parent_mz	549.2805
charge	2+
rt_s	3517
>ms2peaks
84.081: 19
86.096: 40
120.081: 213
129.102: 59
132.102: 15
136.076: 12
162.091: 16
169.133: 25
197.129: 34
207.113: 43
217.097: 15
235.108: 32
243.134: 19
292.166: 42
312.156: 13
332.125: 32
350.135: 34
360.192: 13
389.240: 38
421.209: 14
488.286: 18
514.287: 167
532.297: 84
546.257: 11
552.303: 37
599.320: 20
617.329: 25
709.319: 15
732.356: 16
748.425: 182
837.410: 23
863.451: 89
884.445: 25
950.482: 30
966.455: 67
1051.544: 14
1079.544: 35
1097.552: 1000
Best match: FSDPVYKEI
Estimated probability: 99%
Close rivals: none
Modified residues: none
Monoisotopic mass: 1096.5441 Da
Precursor mass error: +2.2 ppm
Source protein: 3'-5' exoribonuclease 1 (ERI1, Q8IV48)
Protein positions: 61-69
Species: Homo sapiens
Measured neutral mass: 1096.546 Da
Explained peaks:
1097.552 precursor
120.081 immonium F
748.425 y6
863.451 y7
966.455 b8
207.113 a2
86.096 immonium L/I
389.240 y3
552.303 y4
350.135 b3
332.125 b3-18
235.108 b2
950.482 y8
617.329 PVYKE internal
837.410 b7
84.081 immonium K-17
243.134 y2-18
488.286 PVYK internal
132.102 y1
709.319 b6
217.097 b2-18
421.209 YKE internal
360.192 PVY internal
312.156 DPV internal
136.076 immonium Y
546.257 b5

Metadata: Taxonomy: Homo sapiens. Sample conditions: run type: fraction series; strain: SK-N-MC expressing HLA-A*02:01; material: cells; health: Ewing sarcoma; treatment: untreated; extract: HLA class I peptides (bb7.2 immunoprecipitation); fraction: 10. Proteolytic digestion was not part of the sample preparation. Data were collected on Orbitrap Fusion.